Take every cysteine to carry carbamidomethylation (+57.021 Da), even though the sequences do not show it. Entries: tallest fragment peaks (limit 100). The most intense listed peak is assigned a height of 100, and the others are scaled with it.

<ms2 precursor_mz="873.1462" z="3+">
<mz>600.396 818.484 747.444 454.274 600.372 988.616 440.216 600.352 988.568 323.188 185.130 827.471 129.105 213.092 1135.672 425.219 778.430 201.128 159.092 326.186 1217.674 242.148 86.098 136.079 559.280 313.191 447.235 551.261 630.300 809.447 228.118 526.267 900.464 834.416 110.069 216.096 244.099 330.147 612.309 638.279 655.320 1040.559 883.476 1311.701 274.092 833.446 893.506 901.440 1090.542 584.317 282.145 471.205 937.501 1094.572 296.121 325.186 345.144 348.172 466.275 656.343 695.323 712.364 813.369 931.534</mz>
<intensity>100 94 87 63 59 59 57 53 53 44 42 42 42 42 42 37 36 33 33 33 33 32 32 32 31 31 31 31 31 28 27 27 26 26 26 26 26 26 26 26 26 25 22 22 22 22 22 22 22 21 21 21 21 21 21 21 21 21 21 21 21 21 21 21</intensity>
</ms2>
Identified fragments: 600.372 y6; 747.444 y7 +F; 818.484 y8 +A; 988.568 y10 +GL; 1135.672 y11 +F; 185.130 b2 +IA; 242.148 b3 +G; 900.464 b17++; 425.219 b5-H2O; 638.279 b7-NH3; 325.186 int(PVQ); 440.216 int(NPDL); 86.098 L/I immonium
Interpretation: IAGSNPDLKPVQDFFGLAFPGSVLK
Posterior probability: 90%
Modifications: none
Chemical formula: C123H189N29O34
Theoretical neutral mass: 2616.3952 Da
Intensity explained: 28%
Bond coverage: 7 of 24
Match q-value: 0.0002
Neutral mass: 2616.417 Da
Order taken from the database: I1-A2, S4-F14, G16-L17, P20-K25

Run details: The origin of the sample is Homo sapiens. Deep one-shot shotgun proteome profiling of an adult human dermal fibroblast cell line using a two-meter monolithic silica C18 capillary column without prefractionation. Triplicate measurements were merged to build a customised protein database for a project on iPS cells. Enzyme: trypsin. Measured on TripleTOF 5600.